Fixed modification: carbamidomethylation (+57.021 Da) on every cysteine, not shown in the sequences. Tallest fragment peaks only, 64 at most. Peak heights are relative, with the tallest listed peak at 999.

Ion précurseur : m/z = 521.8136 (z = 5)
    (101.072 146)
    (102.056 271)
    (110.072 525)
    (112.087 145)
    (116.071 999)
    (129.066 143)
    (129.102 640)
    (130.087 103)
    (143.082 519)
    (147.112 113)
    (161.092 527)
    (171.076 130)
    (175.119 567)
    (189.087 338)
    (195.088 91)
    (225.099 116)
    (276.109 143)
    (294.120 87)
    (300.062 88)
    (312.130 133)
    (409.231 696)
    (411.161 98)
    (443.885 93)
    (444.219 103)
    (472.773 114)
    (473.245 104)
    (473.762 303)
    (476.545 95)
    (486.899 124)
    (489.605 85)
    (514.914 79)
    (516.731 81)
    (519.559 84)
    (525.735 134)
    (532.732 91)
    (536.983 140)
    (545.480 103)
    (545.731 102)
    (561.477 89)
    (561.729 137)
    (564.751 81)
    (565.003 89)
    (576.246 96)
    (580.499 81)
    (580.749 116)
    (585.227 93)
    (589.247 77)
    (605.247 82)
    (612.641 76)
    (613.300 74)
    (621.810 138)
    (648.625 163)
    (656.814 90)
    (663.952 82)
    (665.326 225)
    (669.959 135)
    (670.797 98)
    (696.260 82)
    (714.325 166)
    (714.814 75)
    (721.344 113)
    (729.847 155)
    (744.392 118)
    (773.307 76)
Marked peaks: -
First choice: not identified

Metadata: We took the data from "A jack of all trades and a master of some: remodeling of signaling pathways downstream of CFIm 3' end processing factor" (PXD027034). organism=Homo sapiens. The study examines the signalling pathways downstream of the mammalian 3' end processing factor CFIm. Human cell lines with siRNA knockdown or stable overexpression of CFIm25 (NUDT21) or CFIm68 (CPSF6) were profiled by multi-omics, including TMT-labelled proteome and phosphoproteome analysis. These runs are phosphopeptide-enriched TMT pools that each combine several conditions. Experimental condition: material: cultured cells (cell line). Spectra were acquired on Q Exactive HF.